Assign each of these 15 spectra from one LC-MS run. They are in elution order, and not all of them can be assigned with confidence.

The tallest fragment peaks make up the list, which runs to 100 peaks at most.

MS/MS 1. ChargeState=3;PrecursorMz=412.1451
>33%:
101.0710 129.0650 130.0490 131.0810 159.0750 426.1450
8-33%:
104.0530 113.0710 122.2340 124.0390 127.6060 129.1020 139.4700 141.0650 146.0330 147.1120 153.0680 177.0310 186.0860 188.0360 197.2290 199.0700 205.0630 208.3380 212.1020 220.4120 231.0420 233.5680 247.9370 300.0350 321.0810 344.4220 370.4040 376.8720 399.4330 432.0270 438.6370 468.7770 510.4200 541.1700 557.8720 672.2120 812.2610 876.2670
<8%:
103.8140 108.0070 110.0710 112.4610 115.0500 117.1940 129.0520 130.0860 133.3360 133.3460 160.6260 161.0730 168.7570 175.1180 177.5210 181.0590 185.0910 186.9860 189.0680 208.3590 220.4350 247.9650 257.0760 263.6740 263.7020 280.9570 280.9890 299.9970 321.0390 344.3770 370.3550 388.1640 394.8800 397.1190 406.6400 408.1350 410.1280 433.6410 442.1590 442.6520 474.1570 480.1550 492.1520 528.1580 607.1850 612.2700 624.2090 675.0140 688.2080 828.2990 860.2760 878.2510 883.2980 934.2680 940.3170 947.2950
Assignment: unknown

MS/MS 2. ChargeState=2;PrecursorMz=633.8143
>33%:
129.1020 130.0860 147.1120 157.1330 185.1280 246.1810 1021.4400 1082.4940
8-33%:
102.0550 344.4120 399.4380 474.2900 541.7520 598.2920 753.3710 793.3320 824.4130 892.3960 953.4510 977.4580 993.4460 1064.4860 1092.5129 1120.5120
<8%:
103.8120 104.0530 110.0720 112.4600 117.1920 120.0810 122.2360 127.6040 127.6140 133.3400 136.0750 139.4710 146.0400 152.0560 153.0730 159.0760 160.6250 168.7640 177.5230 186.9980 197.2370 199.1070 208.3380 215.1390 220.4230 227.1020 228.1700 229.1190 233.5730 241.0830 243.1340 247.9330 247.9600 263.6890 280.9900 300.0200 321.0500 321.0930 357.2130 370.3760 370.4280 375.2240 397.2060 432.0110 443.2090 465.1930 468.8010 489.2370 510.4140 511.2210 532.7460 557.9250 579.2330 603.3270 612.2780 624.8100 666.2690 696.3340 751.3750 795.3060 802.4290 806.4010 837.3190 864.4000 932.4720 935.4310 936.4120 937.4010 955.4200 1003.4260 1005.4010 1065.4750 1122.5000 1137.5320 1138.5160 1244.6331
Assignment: ALEEAGAEVEVK with a sodium ion in place of a proton (+21.982 Da); the site is not settled
P(correct): 90%
Protein: Large ribosomal subunit protein bL12 (rplL, P0A7K4)
Ion assignments:
ion	m/z
a2	157.13
b10	1021.44
y1	147.11
b2	185.13
y1-H2O	129.10
y1-NH3	130.09
y10	1082.49
y2	246.18
y9	953.45
b11	1120.51
a10	993.45
a11	1092.51
b9	892.40
imm E	102.06
b8	793.33
y10-H2O	1064.49
y10 2+	541.75
y11 2+	598.29
y4	474.29
y3-H2O	357.21
precursor-H2O 2+	624.81
y3	375.22
y2-H2O	228.17
y9-H2O	935.43
a9	864.40
y10-NH3	1065.48
b10-H2O	1003.43
y10-H2O 2+	532.75
LE-CO internal	215.14
b4	465.19
EV internal	229.12
LE internal	243.13
y5	603.33
y8	802.43

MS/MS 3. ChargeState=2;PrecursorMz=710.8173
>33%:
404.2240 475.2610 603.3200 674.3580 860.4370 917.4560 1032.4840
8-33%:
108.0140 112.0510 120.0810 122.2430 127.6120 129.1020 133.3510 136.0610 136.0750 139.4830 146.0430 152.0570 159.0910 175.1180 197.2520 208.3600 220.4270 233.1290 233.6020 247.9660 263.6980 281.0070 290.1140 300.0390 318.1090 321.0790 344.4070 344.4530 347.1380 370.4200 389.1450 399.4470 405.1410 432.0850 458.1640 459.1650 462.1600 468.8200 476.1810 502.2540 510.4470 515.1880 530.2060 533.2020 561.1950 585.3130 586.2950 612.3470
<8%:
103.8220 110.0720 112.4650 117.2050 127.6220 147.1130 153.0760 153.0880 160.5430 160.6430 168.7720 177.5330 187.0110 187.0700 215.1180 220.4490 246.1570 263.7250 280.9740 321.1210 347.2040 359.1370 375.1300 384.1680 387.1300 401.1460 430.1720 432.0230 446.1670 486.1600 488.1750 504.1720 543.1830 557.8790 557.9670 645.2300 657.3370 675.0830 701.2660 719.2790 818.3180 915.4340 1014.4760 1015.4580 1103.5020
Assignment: D(-18.01)GYADGWAQAGTAR
P(correct): 85%
Alternative assignments: something else - 15%
PTMs: dehydration on D1; Monoisotopic mass: 1419.6167 Da; Precursor mass error: +2.3 ppm; Cleavages seen: 11 of 13; Protein: Large ribosomal subunit protein uL6 (rplF, P0AG57); Order not shown by the fragments: D1-Y3
Ion assignments:
ion	m/z
y7	674.36
y9	917.46
y6	603.32
y5	475.26
y10	1032.48
y4	404.22
y8	860.44
imm W	159.09
b3	318.11
y1	175.12
b4	389.15
a6	533.20
a3	290.11
imm Y	136.08
y6-NH3	586.30
b6	561.20
y6-H2O	585.31
y7-NH3	657.34
DGW internal	359.14
ADGW internal	430.17
b6-H2O	543.18
y3	347.20
b5	504.17
y10-H2O	1014.48
y2	246.16
y10-NH3	1015.46
b5-H2O	486.16
b8	818.32
AD internal	187.07

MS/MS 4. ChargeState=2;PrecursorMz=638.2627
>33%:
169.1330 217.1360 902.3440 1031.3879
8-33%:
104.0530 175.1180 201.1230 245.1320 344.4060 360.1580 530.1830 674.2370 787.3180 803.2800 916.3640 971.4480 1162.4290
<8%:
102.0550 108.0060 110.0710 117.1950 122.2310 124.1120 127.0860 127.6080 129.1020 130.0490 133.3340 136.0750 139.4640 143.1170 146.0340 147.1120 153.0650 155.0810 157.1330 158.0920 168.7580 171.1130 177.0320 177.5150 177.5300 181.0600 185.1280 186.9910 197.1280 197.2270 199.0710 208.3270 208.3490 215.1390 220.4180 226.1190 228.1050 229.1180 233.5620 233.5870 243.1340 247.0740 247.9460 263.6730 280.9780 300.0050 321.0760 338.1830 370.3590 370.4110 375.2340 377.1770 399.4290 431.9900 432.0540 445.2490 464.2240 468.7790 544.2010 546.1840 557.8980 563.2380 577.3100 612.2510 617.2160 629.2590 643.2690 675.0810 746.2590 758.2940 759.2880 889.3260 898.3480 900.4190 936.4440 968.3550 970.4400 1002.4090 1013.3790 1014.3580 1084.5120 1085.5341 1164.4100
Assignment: LMDLGC(+305.07)YR
P(correct): 90%
PTMs: glutathionylation on C6; Monoisotopic mass: 1274.5094 Da; Precursor mass error: +1.2 ppm; Cleavages seen: 7 of 7; Order not shown by the fragments: none
Ion assignments:
ion	m/z
a2	217.14
y6	1031.39
b3	360.16
y5	916.36
y4	803.28
y1	175.12
y7	1162.43
imm M	104.05
b2	245.13
y6-H2O	1013.38
imm Y	136.08
y2	338.18
y6-NH3	1014.36
y1-NH3	158.09
y3	746.26
precursor-H2O 2+	629.26

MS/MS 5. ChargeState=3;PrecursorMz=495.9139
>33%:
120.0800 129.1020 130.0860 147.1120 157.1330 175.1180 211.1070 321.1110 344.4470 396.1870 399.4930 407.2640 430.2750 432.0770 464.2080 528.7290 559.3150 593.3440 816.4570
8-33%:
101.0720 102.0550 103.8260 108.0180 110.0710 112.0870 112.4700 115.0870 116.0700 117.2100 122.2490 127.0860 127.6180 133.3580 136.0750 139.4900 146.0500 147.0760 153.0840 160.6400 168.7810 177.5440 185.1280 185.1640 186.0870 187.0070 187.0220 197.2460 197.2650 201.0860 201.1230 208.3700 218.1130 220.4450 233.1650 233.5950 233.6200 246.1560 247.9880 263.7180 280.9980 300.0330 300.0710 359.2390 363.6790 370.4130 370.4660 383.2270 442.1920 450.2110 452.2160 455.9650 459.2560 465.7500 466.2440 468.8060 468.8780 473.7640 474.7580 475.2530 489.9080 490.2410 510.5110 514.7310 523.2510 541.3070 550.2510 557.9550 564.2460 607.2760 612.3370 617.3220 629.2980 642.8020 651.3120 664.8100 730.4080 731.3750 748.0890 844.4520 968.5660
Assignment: LATLPTYEEAIAR with a calcium ion in place of two protons (+37.947 Da); the site is not settled
P(correct): 90%
Protein: Large ribosomal subunit protein uL10 (rplJ, P0A7J5)
Ion assignments:
ion	m/z
y4	430.28
y1	175.12
y5	559.32
a2	157.13
imm Y	136.08
y3	359.24
b2	185.13
y5-H2O	541.31
imm E	102.06
y2	246.16
imm R-NH3	112.09
precursor-NH3 3+	490.24
y11 2+	651.31
precursor-H2O 3+	489.91

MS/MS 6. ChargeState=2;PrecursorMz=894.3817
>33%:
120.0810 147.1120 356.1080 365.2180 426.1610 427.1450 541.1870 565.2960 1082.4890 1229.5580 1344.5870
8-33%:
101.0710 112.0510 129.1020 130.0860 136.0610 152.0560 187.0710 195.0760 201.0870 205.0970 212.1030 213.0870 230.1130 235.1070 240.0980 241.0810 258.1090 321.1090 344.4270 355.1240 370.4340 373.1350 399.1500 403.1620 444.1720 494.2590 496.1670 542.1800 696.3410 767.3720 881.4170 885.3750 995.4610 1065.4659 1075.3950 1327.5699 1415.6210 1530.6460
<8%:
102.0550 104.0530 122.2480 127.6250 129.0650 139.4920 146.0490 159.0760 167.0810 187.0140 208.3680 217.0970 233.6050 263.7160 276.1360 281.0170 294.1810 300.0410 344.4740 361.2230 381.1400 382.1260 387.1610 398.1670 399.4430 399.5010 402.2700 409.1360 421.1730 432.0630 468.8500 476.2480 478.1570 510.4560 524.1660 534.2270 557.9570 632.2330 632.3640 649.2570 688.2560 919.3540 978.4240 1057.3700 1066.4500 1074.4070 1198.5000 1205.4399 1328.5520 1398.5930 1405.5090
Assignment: QEDAN(+0.98)FSNNAMAEAFK
P(correct): 99%
PTMs: deamidation on N5; Monoisotopic mass: 1786.7468 Da; Precursor mass error: +1.1 ppm; Cleavages seen: 14 of 15; Protein: Small ribosomal subunit protein bS1 (rpsA, P0AG69); Order not shown by the fragments: Q1-E2
Ion assignments:
ion	m/z
y10	1082.49
b3-NH3	356.11
y5	565.30
b5-H2O	541.19
y1	147.11
y11	1229.56
b4-NH3	427.15
y12	1344.59
imm F	120.08
b4-H2O	426.16
y3	365.22
y9	995.46
y4	494.26
a2	230.11
y1-H2O	129.10
b2-NH3	241.08
b3-H2O	355.12
b3	373.14
y1-NH3	130.09
FS internal	235.11
y8	881.42
a1	101.07
y6	696.34
b4	444.17
y14	1530.65
precursor-H2O 2+	885.38
y10-NH3	1065.47
DA internal	187.07
b10-NH3	1075.40
b2	258.11
y13	1415.62
AMAE internal	403.16
y7	767.37
y12-NH3	1327.57
b2-H2O	240.10
AE internal	201.09
b6-H2O	688.26
SNNA internal	387.16
imm M	104.05
y2	294.18
b10-H2O	1074.41
y13-NH3	1398.59
imm E	102.06
y4-H2O	476.25
DA-CO internal	159.08
y9-NH3	978.42
FS-H2O internal	217.10
AN(+0.98)FS internal	421.17
b11-H2O	1205.44

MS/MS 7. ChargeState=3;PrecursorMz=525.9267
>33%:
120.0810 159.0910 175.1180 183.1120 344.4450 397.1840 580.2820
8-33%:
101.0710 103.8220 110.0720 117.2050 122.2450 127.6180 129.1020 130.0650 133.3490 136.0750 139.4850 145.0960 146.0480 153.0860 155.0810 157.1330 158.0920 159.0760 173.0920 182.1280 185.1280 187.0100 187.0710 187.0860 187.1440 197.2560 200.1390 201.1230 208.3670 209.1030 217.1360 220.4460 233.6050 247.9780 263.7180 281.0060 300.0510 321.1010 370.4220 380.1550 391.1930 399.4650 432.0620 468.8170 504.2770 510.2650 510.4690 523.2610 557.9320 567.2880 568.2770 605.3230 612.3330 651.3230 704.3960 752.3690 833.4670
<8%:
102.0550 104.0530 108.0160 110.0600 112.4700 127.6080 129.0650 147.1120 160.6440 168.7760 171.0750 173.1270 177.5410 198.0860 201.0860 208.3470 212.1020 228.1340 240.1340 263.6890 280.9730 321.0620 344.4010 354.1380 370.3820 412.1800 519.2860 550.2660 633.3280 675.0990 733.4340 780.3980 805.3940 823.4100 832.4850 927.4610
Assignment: (+26.02)-QGNALGWATAGGSGFR
P(correct): 90%
PTMs: an acetaldehyde adduct on the N-terminus; Monoisotopic mass: 1574.7590 Da; Precursor mass error: -0.5 ppm; Cleavages seen: 11 of 15; Protein: Small ribosomal subunit protein uS11 (rpsK, P0A7S1); Order not shown by the fragments: N3-A4, G12-F15
Ion assignments:
ion	m/z
imm F	120.08
y6	580.28
imm W	159.09
b4	397.18
y1	175.12
y7	651.32
b6	567.29
b5	510.27
y5	523.26
imm Q	101.07
b4-NH3	380.16
y2-NH3 2+	153.09
y8	752.37
y1-NH3	158.09
b1	155.08
y9-H2O	805.39
y9	823.41
b6-NH3	550.27
b2	212.10

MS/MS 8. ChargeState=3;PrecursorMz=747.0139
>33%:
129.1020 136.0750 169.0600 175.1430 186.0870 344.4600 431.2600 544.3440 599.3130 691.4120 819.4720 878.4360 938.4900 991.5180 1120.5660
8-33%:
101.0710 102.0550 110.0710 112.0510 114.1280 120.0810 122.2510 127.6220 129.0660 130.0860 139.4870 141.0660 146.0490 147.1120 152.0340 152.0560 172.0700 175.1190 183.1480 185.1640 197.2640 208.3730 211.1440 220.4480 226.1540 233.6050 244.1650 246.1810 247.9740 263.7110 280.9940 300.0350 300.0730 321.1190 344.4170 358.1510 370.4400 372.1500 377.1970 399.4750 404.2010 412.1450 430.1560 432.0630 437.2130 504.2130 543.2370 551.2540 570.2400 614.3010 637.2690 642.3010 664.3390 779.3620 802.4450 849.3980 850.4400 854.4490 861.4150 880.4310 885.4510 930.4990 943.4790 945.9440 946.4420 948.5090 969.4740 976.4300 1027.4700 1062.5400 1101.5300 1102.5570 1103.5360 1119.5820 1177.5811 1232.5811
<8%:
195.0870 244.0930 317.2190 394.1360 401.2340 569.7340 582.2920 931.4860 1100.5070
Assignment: GQYGHVVIDMYPLEPGSNPK + a potassium ion in place of a proton (+37.956 Da) (site open)
P(correct): 90%
Protein: Elongation factor G (fusA, P0A6N0)
Ion assignments:
ion	m/z
b2	186.09
y6	599.31
b2-NH3	169.06
imm Y	136.08
y9	938.49
y1-H2O	129.10
b9 2+	504.21
imm E	102.06
imm H	110.07
b5	543.24
y2	244.17
b6	642.30
y17 2+ isotope	946.44
y18 2+	1027.47
y1	147.11
y17 2+	945.94
b10 2+ isotope	570.24
y2-H2O	226.15
imm Q	101.07
y1-NH3	130.09
y11	1232.58
a6	614.30
YGH internal	358.15
b8	854.45
b10 2+	569.73
y6-NH3	582.29

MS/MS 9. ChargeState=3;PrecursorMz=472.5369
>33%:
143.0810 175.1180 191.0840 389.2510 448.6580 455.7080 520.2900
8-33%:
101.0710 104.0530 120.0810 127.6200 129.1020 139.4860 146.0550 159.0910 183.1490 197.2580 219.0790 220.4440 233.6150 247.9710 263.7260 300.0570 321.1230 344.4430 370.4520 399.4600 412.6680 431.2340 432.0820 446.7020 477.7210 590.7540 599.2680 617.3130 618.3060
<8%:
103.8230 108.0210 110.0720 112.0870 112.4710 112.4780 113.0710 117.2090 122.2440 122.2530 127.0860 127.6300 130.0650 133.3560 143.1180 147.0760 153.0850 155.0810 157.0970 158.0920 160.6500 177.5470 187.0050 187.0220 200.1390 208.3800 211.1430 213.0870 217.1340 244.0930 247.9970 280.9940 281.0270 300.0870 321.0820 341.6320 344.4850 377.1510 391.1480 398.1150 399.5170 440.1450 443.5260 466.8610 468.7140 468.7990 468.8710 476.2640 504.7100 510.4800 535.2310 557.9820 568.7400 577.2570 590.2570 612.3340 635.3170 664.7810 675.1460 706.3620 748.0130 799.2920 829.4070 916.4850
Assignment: SMQDPIADMLTR, carrying a calcium ion in place of two protons (+37.947 Da) at an undetermined site
P(correct): 90%
Protein: Small ribosomal subunit protein uS8 (rpsH, P0A7W9)
Ion assignments:
ion	m/z
y4	520.29
a2	191.08
y3	389.25
y1	175.12
imm Q	101.07
y5-H2O	617.31
y10-NH3 2+	590.75
b2	219.08
y10 2+	599.27
imm M	104.05
imm R-NH3	112.09
y5	635.32
precursor-NH3 3+	466.86
y1-NH3	158.09
y10-H2O 2+	590.26
y6	706.36
y9 2+	535.23
y8	916.49
y11 2+	664.78
y11 3+	443.53

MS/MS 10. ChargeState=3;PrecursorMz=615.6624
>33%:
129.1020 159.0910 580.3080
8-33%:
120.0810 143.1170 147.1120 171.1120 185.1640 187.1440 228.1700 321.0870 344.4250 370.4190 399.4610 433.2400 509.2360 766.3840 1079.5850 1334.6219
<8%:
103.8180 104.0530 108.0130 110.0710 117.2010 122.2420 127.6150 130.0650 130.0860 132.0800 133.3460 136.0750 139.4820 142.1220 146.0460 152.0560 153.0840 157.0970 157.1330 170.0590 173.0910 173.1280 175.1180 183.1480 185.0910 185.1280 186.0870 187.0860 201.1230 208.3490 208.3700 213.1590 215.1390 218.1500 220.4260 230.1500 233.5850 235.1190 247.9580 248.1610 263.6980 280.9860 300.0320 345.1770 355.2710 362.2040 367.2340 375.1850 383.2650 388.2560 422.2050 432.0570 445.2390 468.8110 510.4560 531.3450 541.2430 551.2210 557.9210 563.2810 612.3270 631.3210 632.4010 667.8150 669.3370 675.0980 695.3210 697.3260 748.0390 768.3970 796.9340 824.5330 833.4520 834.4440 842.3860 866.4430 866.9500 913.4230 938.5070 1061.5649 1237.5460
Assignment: no reliable match

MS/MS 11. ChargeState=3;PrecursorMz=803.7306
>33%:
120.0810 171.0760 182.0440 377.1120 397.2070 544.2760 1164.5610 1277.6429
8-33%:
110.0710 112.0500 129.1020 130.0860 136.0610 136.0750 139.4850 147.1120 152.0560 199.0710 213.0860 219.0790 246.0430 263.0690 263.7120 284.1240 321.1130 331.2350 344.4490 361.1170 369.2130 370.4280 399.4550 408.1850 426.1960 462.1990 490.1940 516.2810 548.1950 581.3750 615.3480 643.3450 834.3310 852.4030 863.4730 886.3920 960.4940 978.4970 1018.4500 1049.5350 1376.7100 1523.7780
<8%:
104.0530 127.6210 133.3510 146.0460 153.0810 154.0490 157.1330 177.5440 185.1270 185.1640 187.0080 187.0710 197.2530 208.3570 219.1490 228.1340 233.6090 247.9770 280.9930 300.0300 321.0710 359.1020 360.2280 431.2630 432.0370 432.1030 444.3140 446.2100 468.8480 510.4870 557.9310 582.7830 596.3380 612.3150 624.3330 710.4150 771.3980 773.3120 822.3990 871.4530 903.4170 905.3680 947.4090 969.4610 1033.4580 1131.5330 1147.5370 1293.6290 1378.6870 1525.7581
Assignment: DM(+15.99)GGLPDALFVIDADH(+15.99)EHIAIK
P(correct): 90%
PTMs: oxidation on M2 and oxidation on H16; Monoisotopic mass: 2408.1682 Da; Precursor mass error: +0.7 ppm; Cleavages seen: 16 of 21; Protein: Small ribosomal subunit protein uS2 (rpsB, P0A7V2); Order not shown by the fragments: D1-M2, P6-A8, A20-I21
Ion assignments:
ion	m/z
imm F	120.08
y10	1164.56
LPDA internal	397.21
b4	377.11
PDALF internal	544.28
y11	1277.64
a5	462.20
b5-CH4SO	426.20
PDALFV internal	643.35
y1	147.11
y12	1376.71
y13	1523.78
y1-H2O	129.10
y17 2+	960.49
y9	1049.54
b5	490.19
b2-CH4SO	199.07
y5	581.38
b2	263.07
b9	886.39
imm H	110.07
PDA internal	284.12
y8	978.50
y3	331.24
y7	863.47
y1-NH3	130.09
y4	444.31
b10	1033.46
ALFV internal	431.26
b9-CH4SO	822.40
y10 2+	582.78
b4-H2O	359.10
b8	773.31
b10-CH4SO	969.46
imm M	104.05
y10-NH3	1147.54
GGL internal	228.13
y6	710.42
LFV internal	360.23

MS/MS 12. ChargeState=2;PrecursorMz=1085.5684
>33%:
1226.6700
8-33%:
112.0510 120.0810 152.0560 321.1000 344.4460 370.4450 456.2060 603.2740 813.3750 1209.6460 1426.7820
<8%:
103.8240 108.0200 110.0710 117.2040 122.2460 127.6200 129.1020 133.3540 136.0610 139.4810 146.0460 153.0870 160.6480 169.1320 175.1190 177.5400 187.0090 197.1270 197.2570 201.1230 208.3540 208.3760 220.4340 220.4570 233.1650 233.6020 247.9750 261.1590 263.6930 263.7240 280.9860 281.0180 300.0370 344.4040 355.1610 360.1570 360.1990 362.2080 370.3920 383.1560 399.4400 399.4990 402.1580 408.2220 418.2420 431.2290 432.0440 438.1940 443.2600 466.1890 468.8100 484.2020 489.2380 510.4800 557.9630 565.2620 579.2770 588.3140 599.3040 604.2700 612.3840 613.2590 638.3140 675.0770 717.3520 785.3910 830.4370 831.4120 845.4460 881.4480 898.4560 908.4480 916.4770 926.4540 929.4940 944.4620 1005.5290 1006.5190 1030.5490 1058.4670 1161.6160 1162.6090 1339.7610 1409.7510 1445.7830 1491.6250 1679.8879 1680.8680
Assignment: IFTED(-18.01)GVSIPVTVIEVEANR
P(correct): 75%
Alternative assignments: IFTE(-18.01)DGVSIPVTVIEVEANR - 5%; something else - 20%
Same sequence; the site is what is uncertain.
Protein: Large ribosomal subunit protein uL3 (rplC, P60440)
Ion assignments for the first candidate:
ion	m/z
y11	1226.67
y11-NH3	1209.65
imm F	120.08
y13	1426.78
b8-H2O	813.38
y9	1030.55
y1	175.12
y12	1339.76
y5	588.31
y7	830.44
y4	489.24
a2	233.17
b9-H2O	926.45
y13-NH3	1409.75
ED(-18.01)GV internal	383.16
y3	360.20
y6	717.35
y8	929.49
y16	1679.89
b9	944.46
a9	916.48
b3	362.21
b2	261.16

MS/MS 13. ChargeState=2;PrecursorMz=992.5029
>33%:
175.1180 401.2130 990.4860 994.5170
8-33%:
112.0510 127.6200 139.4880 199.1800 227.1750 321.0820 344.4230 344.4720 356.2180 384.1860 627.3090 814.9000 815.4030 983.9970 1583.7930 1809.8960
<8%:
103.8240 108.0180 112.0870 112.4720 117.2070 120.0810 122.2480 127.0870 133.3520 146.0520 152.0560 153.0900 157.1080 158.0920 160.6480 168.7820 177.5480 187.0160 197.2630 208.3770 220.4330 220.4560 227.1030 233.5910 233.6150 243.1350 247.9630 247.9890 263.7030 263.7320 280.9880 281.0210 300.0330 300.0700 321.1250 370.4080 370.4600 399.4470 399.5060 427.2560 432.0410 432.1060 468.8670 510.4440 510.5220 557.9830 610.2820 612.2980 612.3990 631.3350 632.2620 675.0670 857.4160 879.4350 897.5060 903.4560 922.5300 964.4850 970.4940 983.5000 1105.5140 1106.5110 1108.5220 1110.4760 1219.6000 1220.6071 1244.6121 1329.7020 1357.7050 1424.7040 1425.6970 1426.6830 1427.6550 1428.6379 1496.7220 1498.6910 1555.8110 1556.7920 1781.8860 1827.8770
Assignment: ILELAGFLDSYIPEPER and a sodium ion in place of a proton (+21.982 Da), position not fixed by the fragments
P(correct): 90%
Protein: Elongation factor Tu (tufA, P0A6N3)
Ion assignments:
ion	m/z
y3	401.21
y1	175.12
b9	994.52
y8	990.49
b14	1583.79
y5	627.31
a2	199.18
y3-NH3	384.19
b3	356.22
b2	227.18
precursor-NH3 2+	984.00
b16	1809.90
y14 2+ isotope	815.40
y14 2+	814.90
precursor-H2O 2+	983.50
b12	1357.71
imm F	120.08
LELA internal	427.26
y5-NH3	610.28
y7	903.46
y12-NH3	1427.66
y13-NH3	1498.69
a12	1329.70
a16	1781.89
imm R-NH3	112.09
PE internal	227.10
y9-NH3	1110.48
LE internal	243.14
y1-H2O	157.11
b11	1244.61
y1-NH3	158.09

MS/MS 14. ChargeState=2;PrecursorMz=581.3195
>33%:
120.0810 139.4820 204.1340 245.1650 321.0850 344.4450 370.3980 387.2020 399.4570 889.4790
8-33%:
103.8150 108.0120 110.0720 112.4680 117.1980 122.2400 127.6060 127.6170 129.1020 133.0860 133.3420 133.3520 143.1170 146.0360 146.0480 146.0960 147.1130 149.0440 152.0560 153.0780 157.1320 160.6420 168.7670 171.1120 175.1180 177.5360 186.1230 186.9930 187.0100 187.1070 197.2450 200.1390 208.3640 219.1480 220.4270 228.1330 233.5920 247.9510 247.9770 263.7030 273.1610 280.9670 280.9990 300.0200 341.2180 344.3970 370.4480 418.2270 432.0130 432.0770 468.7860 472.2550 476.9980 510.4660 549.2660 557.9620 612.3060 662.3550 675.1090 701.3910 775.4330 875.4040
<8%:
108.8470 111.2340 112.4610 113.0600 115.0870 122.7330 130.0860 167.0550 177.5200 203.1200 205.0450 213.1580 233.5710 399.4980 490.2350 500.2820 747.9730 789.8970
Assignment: (+26.02)-FVNILMVDGK
P(correct): 85%
Alternative assignments: something else - 15%
PTMs: an acetaldehyde adduct on the N-terminus; Monoisotopic mass: 1160.6264 Da; Precursor mass error: -1.7 ppm; Cleavages seen: 7 of 9; Protein: Small ribosomal subunit protein uS7 (rpsG, P66607); Order not shown by the fragments: F1-V2, V7-D8
Ion assignments:
ion	m/z
a2	245.17
imm F	120.08
y8	889.48
b3	387.20
y2	204.13
a1	146.10
y5	549.27
y4	418.23
y1-H2O	129.10
y6	662.36
y2-H2O	186.12
y2-NH3	187.11
NIL internal	341.22
NILM internal	472.26
y1	147.11
y7	775.43
b2	273.16
b4	500.28
y1-NH3	130.09

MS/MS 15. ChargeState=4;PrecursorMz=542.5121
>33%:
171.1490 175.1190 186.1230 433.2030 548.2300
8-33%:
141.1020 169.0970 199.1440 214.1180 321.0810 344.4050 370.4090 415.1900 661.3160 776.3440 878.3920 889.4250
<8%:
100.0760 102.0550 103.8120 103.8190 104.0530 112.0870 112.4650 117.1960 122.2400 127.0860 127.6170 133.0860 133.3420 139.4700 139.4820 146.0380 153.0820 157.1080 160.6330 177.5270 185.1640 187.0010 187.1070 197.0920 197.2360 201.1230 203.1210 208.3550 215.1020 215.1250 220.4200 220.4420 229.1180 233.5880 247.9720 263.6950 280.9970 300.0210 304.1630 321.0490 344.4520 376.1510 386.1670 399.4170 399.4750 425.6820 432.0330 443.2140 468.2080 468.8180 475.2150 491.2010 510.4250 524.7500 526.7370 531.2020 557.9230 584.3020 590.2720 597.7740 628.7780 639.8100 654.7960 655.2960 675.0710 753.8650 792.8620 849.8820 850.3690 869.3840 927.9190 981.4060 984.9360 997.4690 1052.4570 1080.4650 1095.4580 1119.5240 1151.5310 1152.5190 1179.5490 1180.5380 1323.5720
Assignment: VVNVGDVVEVMVLDIDEER with a calcium ion in place of two protons (+37.947 Da) (unlocalised)
P(correct): 90%
Protein: Small ribosomal subunit protein bS1 (rpsA, P0AG69)
Ion assignments:
ion	m/z
a2	171.15
VN-CO internal	186.12
y4	548.23
y3	433.20
y1	175.12
VN internal	214.12
b2	199.14
y15 2+	878.39
y5	661.32
y3-H2O	415.19
y7	889.43
y6	776.34
LD internal	229.12
LD-CO internal	201.12
y2	304.16
imm M	104.05
b6	584.30
y16 2+	927.92
NVGD internal	386.17
DV-CO internal	187.11
DV internal	215.10
y4-NH3	531.20
imm E	102.06
y15-H2O 2+	869.38
y1-H2O	157.11
b11	1179.55
y9	1119.52
y14 2+	849.88
y17 2+	984.94
imm R-NH3	112.09

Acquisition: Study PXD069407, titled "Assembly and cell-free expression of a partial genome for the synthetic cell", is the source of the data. Proteolysis was carried out with trypsin. MS/MS acquired on Q Exactive.